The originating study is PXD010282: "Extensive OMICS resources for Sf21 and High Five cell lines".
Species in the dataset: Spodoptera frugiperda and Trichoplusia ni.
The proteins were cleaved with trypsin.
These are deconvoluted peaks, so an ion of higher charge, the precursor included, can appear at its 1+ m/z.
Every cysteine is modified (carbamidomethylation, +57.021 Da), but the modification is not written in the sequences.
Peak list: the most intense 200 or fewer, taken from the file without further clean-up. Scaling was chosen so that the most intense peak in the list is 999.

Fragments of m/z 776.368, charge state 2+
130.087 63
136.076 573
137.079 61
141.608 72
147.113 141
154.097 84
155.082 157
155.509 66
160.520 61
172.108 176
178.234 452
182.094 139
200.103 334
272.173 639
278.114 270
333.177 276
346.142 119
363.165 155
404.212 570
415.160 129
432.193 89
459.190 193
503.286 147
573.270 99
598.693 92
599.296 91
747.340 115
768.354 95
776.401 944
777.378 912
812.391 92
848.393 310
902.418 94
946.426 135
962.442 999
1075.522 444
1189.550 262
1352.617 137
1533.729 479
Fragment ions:
147.113  y1+
333.177  y3+
404.212  y4+
503.286  y5+
747.340  y7+
848.393  y8+
962.442  y9+
1075.522  y10+
1189.550  y11+
1352.617  y12+
200.103  b2+
363.165  b3+
130.087  y1-NH3+
182.094  b2-H2O+
346.142  b3-NH3+
459.190  b4-H2O+
573.270  b5-NH3+
172.108  a2+
278.114  int YN
136.076  immonium Y
137.079  immonium Y isotope
Likeliest peptide: QAYNLNTDEVAGEK (confidence 99%)
Chemical formula: C65H102N18O26
Share of listed intensity explained: 54%
Backbone bonds with an ion: 10 of 13
From protein: Uncharacterized protein LOC113498285 (LOC113498285, A0A7E5W162)
Organism: Trichoplusia ni
Stretches of unproven order: Q1-A2, D8-E9, G12-E13